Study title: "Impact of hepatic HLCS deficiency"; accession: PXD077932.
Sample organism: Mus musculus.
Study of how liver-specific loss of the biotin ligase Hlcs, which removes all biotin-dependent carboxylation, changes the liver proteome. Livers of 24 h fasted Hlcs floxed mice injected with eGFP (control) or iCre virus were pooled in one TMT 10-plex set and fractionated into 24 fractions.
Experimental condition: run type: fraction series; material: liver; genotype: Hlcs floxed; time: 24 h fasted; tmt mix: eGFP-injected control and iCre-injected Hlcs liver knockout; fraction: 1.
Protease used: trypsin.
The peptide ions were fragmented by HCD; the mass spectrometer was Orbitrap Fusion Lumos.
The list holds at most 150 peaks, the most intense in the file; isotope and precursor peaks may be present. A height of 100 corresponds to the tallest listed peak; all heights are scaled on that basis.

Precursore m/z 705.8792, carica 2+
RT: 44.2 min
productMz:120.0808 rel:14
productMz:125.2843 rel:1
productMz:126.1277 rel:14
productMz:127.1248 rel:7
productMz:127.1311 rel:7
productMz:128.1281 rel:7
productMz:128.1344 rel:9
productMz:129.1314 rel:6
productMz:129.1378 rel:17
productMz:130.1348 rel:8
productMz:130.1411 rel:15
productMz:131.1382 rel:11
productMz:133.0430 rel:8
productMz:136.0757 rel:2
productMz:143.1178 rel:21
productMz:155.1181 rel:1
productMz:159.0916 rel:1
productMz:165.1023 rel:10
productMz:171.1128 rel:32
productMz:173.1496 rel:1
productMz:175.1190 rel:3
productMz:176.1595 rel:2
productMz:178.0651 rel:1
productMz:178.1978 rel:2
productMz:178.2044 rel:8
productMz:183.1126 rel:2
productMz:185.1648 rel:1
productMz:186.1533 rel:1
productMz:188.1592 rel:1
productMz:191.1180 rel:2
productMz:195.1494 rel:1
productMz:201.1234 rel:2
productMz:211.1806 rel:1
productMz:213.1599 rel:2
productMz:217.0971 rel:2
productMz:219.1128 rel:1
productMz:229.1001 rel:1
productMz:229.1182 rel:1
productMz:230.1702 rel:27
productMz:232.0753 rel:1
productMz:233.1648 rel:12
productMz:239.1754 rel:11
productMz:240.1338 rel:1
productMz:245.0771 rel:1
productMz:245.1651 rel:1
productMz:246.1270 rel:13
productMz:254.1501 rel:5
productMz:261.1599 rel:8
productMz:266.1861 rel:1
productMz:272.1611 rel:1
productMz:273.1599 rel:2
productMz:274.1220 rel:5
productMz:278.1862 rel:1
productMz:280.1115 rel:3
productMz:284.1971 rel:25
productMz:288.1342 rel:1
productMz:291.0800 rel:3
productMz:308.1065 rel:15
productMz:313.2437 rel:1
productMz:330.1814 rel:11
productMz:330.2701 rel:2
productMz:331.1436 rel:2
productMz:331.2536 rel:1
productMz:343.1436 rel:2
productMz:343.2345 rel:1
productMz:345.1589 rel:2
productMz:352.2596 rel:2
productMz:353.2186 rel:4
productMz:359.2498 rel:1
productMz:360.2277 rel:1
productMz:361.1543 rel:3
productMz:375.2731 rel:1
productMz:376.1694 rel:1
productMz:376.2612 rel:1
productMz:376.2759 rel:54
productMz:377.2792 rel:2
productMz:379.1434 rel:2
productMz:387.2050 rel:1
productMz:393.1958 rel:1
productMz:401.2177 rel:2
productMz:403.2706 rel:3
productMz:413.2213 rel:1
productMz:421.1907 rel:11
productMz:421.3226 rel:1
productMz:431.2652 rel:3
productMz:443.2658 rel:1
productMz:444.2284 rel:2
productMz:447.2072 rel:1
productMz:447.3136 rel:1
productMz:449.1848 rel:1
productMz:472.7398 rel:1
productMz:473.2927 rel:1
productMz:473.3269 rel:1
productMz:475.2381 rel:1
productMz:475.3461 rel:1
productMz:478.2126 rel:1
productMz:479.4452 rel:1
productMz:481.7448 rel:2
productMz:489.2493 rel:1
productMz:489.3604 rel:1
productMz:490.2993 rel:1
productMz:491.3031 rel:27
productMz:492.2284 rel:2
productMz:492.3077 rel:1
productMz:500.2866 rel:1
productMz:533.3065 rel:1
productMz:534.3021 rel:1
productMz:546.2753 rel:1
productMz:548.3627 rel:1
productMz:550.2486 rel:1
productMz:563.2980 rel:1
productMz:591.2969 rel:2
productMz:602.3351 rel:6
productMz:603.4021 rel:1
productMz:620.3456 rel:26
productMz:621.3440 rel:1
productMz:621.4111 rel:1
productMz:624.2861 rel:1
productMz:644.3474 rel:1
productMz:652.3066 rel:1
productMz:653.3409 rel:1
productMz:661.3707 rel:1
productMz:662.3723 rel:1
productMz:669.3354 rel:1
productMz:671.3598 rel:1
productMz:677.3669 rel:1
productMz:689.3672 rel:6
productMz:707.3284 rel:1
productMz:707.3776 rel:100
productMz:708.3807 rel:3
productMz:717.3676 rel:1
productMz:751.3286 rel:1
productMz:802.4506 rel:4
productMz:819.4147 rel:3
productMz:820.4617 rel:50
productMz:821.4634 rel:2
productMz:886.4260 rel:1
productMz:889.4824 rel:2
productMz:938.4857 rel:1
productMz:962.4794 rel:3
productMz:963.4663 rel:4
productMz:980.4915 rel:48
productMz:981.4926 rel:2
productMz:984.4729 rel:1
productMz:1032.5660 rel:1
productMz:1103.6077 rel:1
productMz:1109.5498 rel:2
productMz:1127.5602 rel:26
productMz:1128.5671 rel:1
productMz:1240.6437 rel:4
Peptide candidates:
1. AVLFC(+57.02)LSEDK(+229.16): 0.99
Modified residues: carbamidomethylation on C5 and a TMT 6/10/11-plex tag on K10; Calculated monoisotopic mass: 1409.7427 Da; Mass error: +0.8 ppm; Backbone bonds with an ion: 7 of 9; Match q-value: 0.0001; Species: Mus musculus; Neutral mass: 1409.744 Da
Ions assigned: 120.0808 -> immonium F; 126.1277 -> reporter ion; 127.1248 -> reporter ion; 127.1311 -> reporter ion; 128.1281 -> reporter ion; 128.1344 -> reporter ion; 129.1314 -> reporter ion; 129.1378 -> reporter ion; 130.1348 -> reporter ion; 130.1411 -> reporter ion; 131.1382 -> reporter ion; 133.0430 -> immonium C(cam); 143.1178 -> a2+; 171.1128 -> b2+; 183.1126 -> internal LS-H2O; 185.1648 -> internal VL-CO; 201.1234 -> internal LS; 213.1599 -> internal VL; 230.1702 -> intact tag; 233.1648 -> internal LF-CO; 245.0771 -> internal ED; 246.1270 -> internal C(+57.02)L-CO; 261.1599 -> internal LF; 266.1861 -> b3-H2O+; 274.1220 -> internal C(+57.02)L; 280.1115 -> internal FC(+57.02)-CO; 284.1971 -> b3+; 308.1065 -> internal FC(+57.02); 343.1436 -> internal C(+57.02)LS-H2O; 359.2498 -> y1-NH3+; 360.2277 -> internal VLF; 361.1543 -> internal C(+57.02)LS; 376.2759 -> y1+; 377.2792 -> y1+ iso1; 403.2706 -> a4+; 421.1907 -> internal LFC(+57.02); 431.2652 -> b4+; 473.2927 -> y2-H2O+; 481.7448 -> y6-H2O++; 491.3031 -> y2+; 492.3077 -> y2+ iso1; 563.2980 -> a5+; 591.2969 -> b5+; 602.3351 -> y3-H2O+; 620.3456 -> y3+; 621.3440 -> y3+ iso1; 689.3672 -> y4-H2O+; 802.4506 -> y5-H2O+; 820.4617 -> y5+; 821.4634 -> y5+ iso1; 962.4794 -> y6-H2O+; 963.4663 -> y6-NH3+; 980.4915 -> y6+; 981.4926 -> y6+ iso1; 1109.5498 -> y7-H2O+; 1127.5602 -> y7+; 1128.5671 -> y7+ iso1; 1240.6437 -> y8+